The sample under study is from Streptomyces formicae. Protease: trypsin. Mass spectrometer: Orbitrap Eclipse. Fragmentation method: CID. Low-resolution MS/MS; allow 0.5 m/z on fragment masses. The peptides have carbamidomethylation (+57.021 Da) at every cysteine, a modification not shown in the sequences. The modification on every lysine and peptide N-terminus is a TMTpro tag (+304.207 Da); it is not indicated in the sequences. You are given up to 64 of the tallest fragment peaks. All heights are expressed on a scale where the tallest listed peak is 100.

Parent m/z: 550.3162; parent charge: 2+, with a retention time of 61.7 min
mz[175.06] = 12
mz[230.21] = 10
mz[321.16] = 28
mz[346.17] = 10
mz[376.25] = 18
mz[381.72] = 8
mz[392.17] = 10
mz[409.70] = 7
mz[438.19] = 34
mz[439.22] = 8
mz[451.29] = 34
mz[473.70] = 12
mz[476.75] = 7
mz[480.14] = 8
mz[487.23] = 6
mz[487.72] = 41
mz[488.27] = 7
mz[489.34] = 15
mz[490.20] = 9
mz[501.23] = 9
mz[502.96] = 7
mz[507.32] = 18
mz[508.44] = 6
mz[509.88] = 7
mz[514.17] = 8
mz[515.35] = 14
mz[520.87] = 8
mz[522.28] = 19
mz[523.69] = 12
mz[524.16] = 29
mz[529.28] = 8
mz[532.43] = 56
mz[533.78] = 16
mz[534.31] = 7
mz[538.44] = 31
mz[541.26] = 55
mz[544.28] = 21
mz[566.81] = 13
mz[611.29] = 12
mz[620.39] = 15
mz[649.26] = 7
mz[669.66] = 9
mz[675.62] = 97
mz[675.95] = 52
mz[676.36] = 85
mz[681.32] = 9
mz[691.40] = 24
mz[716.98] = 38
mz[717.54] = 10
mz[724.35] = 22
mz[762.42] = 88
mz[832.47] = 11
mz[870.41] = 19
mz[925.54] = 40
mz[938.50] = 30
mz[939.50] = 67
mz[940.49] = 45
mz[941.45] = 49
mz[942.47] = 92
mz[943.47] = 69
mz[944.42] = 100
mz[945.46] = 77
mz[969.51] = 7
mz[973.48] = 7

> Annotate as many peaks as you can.
mz,ion
175.06,y1
321.16,y2-NH3
376.25,b1
392.17,y3-NH3
480.14,y4
489.34,b2
541.26,prec-H2O^2+
611.29,y5
620.39,b3
691.40,b4
724.35,y6
762.42,b5
925.54,b6

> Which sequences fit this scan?
ALMAAYR, confident

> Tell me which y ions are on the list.
y1, y4, y5 and y6.

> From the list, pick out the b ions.
b1, b2, b3, b4, b5 and b6.

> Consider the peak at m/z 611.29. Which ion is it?
At m/z 611.29: y5, corresponding to the last 5 residues (MAAYR), charge 1+.